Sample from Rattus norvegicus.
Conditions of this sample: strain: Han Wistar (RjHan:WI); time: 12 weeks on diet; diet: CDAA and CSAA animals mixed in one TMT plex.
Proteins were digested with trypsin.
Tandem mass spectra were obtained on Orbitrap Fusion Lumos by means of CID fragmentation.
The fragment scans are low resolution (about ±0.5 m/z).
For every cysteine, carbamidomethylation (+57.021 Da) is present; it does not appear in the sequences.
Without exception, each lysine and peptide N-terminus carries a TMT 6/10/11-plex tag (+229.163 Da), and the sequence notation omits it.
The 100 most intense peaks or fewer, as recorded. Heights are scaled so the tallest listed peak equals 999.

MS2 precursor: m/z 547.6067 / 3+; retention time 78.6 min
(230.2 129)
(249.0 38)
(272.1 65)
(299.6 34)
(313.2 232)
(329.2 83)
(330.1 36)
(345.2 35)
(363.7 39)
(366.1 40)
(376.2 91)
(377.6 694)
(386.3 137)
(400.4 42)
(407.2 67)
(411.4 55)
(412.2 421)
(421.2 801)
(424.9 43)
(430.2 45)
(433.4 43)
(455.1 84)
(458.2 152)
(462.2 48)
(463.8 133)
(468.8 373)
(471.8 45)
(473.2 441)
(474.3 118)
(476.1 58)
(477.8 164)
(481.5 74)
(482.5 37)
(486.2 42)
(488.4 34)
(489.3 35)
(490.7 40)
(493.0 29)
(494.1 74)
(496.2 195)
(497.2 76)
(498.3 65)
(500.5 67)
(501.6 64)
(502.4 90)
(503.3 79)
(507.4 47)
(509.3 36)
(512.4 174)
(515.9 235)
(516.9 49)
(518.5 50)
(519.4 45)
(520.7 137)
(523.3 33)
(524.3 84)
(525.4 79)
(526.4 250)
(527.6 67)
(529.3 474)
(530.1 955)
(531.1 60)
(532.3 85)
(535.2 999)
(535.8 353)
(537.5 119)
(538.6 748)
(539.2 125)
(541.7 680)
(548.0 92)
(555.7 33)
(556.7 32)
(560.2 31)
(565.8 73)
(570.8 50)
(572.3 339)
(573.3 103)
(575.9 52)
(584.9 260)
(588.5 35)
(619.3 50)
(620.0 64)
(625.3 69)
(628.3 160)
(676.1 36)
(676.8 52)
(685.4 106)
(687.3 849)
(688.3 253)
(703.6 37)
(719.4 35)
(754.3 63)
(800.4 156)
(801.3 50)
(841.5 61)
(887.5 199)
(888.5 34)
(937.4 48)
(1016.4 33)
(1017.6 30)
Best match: EHEESLDVSNPR
ID confidence: 99%
Chemical formula: C65[13C]4H110N19[15N]O26
Calculated mass: 1639.8005 Da
Precursor error: -1.3 ppm
Matched intensity: 51%
Bonds covered: 9 of 11
Order taken from the database: E1-H2, P11-R12
Fragment ions:
- 272.1: y2
- 386.3: y3
- 473.2: y4
- 572.3: y5
- 687.3: y6
- 800.4: y7
- 887.5: y8
- 1016.4: y9
- 496.2: b2
- 625.3: b3
- 313.2: b3^2+
- 754.3: b4
- 377.6: b4^2+
- 421.2: b5^2+
- 477.8: b6^2+
- 535.2: b7^2+
- 584.9: b8^2+
- 628.3: b9^2+
- 685.4: b10^2+
- 468.8: b6-H2O^2+
- 526.4: b7-H2O^2+
- 541.7: p-H2O^3+
- 474.3: y4 M+1
- 497.2: b2 M+1
- 688.3: y6 M+1
- 801.3: y7 M+1
- 888.5: y8 M+1